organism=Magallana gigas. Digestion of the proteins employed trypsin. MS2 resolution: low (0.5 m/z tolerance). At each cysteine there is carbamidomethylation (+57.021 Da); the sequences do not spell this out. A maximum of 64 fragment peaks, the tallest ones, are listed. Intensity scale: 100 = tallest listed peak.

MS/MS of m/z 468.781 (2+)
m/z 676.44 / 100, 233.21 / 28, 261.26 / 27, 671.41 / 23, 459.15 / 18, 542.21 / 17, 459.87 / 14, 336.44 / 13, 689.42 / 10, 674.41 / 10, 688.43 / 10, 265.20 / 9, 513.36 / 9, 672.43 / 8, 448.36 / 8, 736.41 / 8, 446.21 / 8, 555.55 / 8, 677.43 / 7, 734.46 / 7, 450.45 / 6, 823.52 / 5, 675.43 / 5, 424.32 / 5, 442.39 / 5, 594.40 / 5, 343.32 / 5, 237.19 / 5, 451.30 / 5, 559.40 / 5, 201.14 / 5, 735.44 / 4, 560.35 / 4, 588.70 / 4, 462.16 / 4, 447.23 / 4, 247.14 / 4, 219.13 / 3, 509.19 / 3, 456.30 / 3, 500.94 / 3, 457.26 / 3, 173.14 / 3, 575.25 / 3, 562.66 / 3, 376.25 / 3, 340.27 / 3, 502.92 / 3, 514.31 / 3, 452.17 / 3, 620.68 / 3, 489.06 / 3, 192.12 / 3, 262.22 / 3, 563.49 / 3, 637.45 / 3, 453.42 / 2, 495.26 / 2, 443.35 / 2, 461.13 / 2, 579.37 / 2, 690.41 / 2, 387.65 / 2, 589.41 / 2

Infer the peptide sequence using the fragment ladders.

The neutral mass is 935.547 Da for the 2+ precursor at m/z 468.781.

The y ions, taken from the C-terminus, build up from water plus a proton (19.018):
y(n) 343.32: +324.30 = a gap, left open
y(n) 442.39: +99.07 = V
y(n) 513.36: +70.97 = A
y(n) 676.44: +163.08 = Y
y(n) 823.52: +147.08 = F
MH+ minus the last y ion: 113.03 = L/I

b ladder as read from the N-terminus, with a proton (1.007) as the base:
b2 261.26: +260.25 = a gap that fits E + M, or F + L/I, or L/I + M(+15.99), or P + Y (order open)
b3 424.32: +163.06 = Y
b4 495.26: +70.94 = A
b5 594.40: +99.14 = V
Subtracting water and the last b ion from MH+: 324.14 = a gap, left open

Result: LFYAV(324.30 Da), incomplete where a mass is shown. L stands for leucine or isoleucine, which have the same mass.

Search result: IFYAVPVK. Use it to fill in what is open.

PVK accounts for the 324.30 gap (calc. 324.216).
Calculated mass 935.548 Da; observed 935.547 Da.

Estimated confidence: 0.99
Fragment matches:
233.21	a2
261.26	b2
343.32	y3
424.32	b3
442.39	y4
459.87	p-H2O++
495.26	b4
513.36	y5
514.31	y5 isotope
594.40	b5
676.44	y6
677.43	y6 isotope
823.52	y7